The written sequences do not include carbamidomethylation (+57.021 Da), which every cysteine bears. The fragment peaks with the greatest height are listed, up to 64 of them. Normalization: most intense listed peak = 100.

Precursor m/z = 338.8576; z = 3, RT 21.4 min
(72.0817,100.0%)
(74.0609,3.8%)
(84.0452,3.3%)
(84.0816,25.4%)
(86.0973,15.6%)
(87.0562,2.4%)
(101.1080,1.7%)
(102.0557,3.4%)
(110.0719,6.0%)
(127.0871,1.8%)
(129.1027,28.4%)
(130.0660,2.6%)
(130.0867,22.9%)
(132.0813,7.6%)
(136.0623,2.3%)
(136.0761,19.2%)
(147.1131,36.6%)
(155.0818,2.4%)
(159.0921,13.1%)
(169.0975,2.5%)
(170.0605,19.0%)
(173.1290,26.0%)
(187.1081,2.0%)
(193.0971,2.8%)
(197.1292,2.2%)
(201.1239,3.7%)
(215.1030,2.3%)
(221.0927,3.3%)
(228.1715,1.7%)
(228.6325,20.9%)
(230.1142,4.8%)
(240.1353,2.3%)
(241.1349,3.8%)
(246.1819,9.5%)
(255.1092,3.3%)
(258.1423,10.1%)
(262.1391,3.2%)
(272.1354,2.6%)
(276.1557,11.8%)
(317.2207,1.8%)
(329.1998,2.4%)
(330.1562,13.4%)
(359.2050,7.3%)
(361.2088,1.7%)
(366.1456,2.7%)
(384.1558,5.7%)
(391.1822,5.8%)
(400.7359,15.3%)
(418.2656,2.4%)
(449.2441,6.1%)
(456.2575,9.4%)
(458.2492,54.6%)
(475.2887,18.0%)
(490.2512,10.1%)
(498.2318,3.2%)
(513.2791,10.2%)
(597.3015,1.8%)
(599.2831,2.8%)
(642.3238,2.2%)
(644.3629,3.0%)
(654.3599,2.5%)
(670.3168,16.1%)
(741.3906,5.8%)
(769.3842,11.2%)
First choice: VDRPETAVK (99%)
Modifications: none | Calculated mass: 1013.5506 Da | Mass error: +0.4 ppm | Share of listed intensity explained: 54% | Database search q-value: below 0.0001 | Organism: Mus musculus | Measured neutral mass: 1013.551 Da | Order taken from the database: P4-E5
Ions assigned: 72.0817 imm(V); 74.0609 y1++; 84.0452 imm(E-H2O); 84.0816 imm(K-NH3); 101.1080 imm(K); 102.0557 imm(E); 129.1027 y1-H2O; 130.0867 y1-NH3; 147.1131 y1; 187.1081 a2; 201.1239 y4-NH3++; 215.1030 b2; 228.1715 y2-H2O; 246.1819 y2; 272.1354 internal DR; 317.2207 y3; 400.7359 y7++; 418.2656 y4; 449.2441 y8-H2O++; 458.2492 y8++; 498.2318 internal DRPE; 597.3015 b5; 644.3629 y6; 741.3906 a7; 769.3842 b7

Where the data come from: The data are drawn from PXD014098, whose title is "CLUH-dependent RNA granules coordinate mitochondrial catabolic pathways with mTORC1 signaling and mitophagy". The sample originates from Mus musculus. The sample was digested using trypsin. Which instrument and fragmentation? Q Exactive and HCD.